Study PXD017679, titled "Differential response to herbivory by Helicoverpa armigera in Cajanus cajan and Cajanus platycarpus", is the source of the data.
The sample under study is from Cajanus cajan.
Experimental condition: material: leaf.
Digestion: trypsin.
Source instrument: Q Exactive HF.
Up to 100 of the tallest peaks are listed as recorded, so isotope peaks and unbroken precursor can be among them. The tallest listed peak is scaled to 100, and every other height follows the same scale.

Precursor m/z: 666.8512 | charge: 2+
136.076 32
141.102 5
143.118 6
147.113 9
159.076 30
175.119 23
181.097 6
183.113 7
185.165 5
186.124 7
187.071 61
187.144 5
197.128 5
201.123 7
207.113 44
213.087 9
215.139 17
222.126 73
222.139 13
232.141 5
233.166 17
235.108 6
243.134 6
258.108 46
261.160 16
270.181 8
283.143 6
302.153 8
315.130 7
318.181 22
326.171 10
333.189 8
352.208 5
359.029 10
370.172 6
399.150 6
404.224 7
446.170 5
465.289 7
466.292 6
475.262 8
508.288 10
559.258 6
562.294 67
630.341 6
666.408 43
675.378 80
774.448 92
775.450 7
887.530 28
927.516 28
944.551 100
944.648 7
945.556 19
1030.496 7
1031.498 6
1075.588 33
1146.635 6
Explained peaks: 175.119 = y1, 232.141 = y2, 333.189 = y3, 404.224 = y4, 475.262 = y5, 562.294 = y6, 675.378 = y7, 774.448 = y8, 887.530 = y9, 944.551 = y10, 1075.588 = y11, 1146.635 = y12, 187.071 = b2, 258.108 = b3, 446.170 = b5, 559.258 = b6, 159.076 = a2, 183.113 = internal-LS-H2O, 201.123 = internal-LS, 270.181 = internal-GLV, 302.153 = internal-MGL, 775.450 = y8 iso1, 945.556 = y10 iso1
Top candidate: DAAMGLVLSAATGR (99%)
Modified residues: none; Theoretical neutral mass: 1331.6867 Da; Matched intensity: 58%; Cleavages seen: 12 of 13; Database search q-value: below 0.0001; Protein: Uncharacterized protein C24H6.02c (KK1_008391, A0A151TQ48); Species: Cajanus cajan; Order not shown by the fragments: D1-A2